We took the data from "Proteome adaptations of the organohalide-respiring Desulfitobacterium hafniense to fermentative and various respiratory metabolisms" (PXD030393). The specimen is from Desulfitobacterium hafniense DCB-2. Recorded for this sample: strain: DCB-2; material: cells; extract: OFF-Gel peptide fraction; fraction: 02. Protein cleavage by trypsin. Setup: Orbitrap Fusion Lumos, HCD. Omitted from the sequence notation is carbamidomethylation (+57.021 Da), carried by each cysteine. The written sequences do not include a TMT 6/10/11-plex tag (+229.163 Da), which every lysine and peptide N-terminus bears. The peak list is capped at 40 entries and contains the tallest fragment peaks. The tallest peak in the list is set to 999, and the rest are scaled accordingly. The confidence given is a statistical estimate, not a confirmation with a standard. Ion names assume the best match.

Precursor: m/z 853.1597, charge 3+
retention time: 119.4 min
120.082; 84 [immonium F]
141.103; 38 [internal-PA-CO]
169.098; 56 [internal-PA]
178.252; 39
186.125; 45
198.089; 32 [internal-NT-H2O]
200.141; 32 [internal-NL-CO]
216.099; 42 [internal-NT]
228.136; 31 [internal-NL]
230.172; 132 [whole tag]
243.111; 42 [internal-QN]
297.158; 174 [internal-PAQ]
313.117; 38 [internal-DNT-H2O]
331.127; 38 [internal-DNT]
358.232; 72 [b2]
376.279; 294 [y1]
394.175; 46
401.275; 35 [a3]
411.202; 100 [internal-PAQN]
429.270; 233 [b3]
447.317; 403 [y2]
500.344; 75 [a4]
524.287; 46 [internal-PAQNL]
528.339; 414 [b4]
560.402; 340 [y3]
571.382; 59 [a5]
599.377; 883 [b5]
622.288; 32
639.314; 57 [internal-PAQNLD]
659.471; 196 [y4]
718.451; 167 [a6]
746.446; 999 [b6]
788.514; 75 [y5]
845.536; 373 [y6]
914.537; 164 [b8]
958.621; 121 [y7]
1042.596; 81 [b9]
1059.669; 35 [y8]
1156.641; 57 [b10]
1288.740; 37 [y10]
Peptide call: GAAVAFPAQNLDNTLGEVLAK
Probability correct: 0.99
Monoisotopic mass: 2556.4317 Da; Explained intensity: 97%; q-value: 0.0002; Protein: 2,3-bisphosphoglycerate-independent phosphoglycerate mutase (gpmI, B8FXW0); Position in protein: 300-320; Measured neutral mass: 2556.457 Da